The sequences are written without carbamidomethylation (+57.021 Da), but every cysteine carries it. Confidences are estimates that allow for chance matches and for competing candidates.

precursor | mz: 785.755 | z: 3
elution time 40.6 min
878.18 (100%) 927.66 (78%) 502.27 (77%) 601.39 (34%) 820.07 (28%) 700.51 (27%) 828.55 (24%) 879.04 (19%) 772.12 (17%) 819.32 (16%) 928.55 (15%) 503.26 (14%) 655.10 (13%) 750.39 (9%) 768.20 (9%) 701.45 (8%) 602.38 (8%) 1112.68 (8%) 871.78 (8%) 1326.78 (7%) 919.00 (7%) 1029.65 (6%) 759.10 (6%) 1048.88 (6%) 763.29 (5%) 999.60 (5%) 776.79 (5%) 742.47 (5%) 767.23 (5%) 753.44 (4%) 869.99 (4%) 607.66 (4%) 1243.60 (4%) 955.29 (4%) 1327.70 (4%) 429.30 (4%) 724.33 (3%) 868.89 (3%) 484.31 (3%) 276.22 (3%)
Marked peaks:
b16^2	878.18
b17^2	927.66
y4	502.27
y5	601.39
y6	700.51
b15^2	828.55
b14^2	772.12
y4 13C	503.26
b12-H2O^2	655.10
y6 13C	701.45
y5 13C	602.38
b10	1112.68
b12	1326.78
y9	1029.65
b9	999.60
b11^2	607.66
b12 13C	1327.70
y4-H2O	484.31
y2	276.22
Peptide: IQN[Deamidated]SAIEELITLDTLVVPEEK
Reliability: 60%
Not ruled out: IQ[Deamidated]NSAIEELITLDTLVVPEEK, probability 25%; something unlisted, probability 15%
Too few site-determining ions to place the modification firmly.
Precursor neutral mass: 2354.243 Da

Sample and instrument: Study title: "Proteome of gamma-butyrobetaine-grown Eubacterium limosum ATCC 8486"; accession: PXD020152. Sampled organism(s): Eubacterium limosum. Experimental condition: strain: ATCC 8486; genome: CP019962.1; material: cells; treatment: gamma-butyrobetaine as growth substrate; dose: 50 mM; medium: defined anaerobic low salt medium. The digesting enzyme was trypsin. The mass spectrometer used for acquisition was Orbitrap Fusion. Low-resolution MS/MS; allow 0.5 m/z on fragment masses.